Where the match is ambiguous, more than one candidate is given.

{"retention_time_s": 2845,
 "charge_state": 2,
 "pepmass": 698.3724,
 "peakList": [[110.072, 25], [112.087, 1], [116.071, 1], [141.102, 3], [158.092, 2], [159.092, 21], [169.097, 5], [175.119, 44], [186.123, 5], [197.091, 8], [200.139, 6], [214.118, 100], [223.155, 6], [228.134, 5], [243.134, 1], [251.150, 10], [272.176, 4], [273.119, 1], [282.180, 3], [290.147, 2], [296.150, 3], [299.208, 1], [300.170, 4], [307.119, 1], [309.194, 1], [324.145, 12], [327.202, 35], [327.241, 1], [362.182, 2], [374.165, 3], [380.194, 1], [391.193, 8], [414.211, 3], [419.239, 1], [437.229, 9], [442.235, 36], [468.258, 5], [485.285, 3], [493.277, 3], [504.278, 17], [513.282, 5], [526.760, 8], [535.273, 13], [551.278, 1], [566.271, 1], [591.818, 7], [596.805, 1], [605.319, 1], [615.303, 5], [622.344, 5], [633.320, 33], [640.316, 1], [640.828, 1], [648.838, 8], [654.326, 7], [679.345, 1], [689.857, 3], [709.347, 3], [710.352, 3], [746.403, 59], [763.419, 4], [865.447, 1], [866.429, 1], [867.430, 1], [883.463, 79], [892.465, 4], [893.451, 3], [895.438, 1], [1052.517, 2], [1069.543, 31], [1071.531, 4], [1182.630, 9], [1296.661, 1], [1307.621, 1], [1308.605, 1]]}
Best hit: VNLWHLEITDR
Certainty: near certain
Mods: none | Mass error: -0.3 ppm | Intensity explained: 92% | Observed mass: 1394.730 Da
Marked peaks:
* 175.119 = y1
* 290.147 = y2
* 391.193 = y3
* 504.278 = y4
* 633.320 = y5
* 746.403 = y6
* 883.463 = y7
* 442.235 = y7(2+)
* 1069.543 = y8
* 535.273 = y8(2+)
* 1182.630 = y9
* 591.818 = y9(2+)
* 1296.661 = y10
* 648.838 = y10(2+)
* 214.118 = b2
* 327.202 = b3
* 513.282 = b4
* 763.419 = b6
* 892.465 = b7
* 158.092 = y1-NH3
* 273.119 = y2-NH3
* 374.165 = y3-NH3
* 615.303 = y5-H2O
* 865.447 = y7-H2O
* 866.429 = y7-NH3
* 1052.517 = y8-NH3
* 526.760 = y8-NH3(2+)
* 197.091 = b2-NH3
* 309.194 = b3-H2O
* 186.123 = a2
* 299.208 = a3
* 485.285 = a4
* 689.857 = prec-NH3(2+)
* 200.139 = int(NL-CO)
* 223.155 = int(HL-CO)
* 228.134 = int(NL)
* 243.134 = int(LE)
* 251.150 = int(HL)
* 272.176 = int(LW-CO)
* 296.150 = int(WH-CO)
* 300.170 = int(LW)
* 324.145 = int(WH)
* 362.182 = int(HLE-H2O)
* 380.194 = int(HLE)
* 414.211 = int(NLW)
* 437.229 = int(LWH)
* 493.277 = int(HLEI)
* 566.271 = int(WHLE)
* 110.072 = imm. H
* 112.087 = imm. R-NH3
* 159.092 = imm. W

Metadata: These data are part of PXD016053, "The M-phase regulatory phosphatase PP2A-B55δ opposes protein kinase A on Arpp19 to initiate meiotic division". Biological source: Xenopus laevis. Proteins were digested with trypsin. The data come from Q Exactive Plus.